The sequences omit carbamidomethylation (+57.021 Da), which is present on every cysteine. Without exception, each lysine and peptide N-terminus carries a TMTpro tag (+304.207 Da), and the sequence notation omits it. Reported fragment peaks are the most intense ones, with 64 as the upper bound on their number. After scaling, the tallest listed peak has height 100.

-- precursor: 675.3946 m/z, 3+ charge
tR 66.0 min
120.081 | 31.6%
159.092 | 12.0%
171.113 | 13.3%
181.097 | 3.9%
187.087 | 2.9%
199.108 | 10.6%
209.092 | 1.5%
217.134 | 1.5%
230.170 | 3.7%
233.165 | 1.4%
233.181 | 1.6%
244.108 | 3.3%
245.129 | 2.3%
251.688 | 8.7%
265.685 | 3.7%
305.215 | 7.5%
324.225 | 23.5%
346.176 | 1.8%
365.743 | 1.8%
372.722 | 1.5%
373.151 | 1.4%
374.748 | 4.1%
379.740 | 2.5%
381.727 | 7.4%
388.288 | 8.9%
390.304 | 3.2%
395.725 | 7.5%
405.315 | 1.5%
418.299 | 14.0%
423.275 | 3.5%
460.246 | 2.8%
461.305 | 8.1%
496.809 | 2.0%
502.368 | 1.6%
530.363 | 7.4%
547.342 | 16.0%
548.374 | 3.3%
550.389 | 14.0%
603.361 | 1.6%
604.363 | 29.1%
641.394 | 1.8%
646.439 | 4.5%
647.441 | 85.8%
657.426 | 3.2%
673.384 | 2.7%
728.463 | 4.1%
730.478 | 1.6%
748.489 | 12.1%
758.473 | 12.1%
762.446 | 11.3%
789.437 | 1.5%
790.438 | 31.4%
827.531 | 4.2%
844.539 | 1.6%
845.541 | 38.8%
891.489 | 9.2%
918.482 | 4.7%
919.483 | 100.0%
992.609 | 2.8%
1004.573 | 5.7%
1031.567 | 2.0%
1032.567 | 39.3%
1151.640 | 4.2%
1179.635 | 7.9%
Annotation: 550.39 y2, 647.44 y3, 324.23 y3²⁺, 748.49 y4, 374.75 y4²⁺, 845.54 y5, 423.28 y5²⁺, 992.61 y6, 496.81 y6²⁺, 418.30 b1, 547.34 b2, 604.36 b3, 790.44 b4, 919.48 b5, 1032.57 b6, 1179.64 b7, 730.48 y4-H2O, 365.74 y4-H2O²⁺, 827.53 y5-H2O, 390.30 a1, 762.45 a4, 891.49 a5, 1004.57 a6, 1151.64 a7, 171.11 internal PT-CO, 181.10 internal PT-H2O, 199.11 internal PT, 217.13 internal FP-CO, 244.11 internal GW, 245.13 internal FP, 346.18 internal FPT, 373.15 internal EGW, 502.37 internal PK-CO, 530.36 internal PK, 728.46 internal PTPK, 120.08 imm. F, 159.09 imm. W, 305.22 tag ion
Possible identities:
  LEGWELFPTPKV, confident
Molecular formula: C85[13C]14H152N16[15N]4O24 | Theoretical neutral mass: 2023.1639 Da | Explained intensity: 85% | Backbone bonds with an ion: 10 of 11 | Species: Mus musculus

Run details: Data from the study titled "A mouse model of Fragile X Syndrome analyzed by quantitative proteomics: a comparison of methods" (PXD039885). The sample originates from Mus musculus. Cryopulverized cerebellum lysed by sonication, DTT/CAA, SP3 cleanup and on-bead Trypsin/LysC digestion; TMTpro labeling and high pH reverse phase fractionation; EASY-nLC 1200, 50 cm EASY-Spray column, Orbitrap Eclipse with MS2, SPS-MS3 or RTS-MS3 acquisition. Recorded for this sample: material: cerebellum; tmt mix: wild type and Fmr1 knockout. Protease used: trypsin. Instrument = Orbitrap Eclipse; fragmentation = HCD.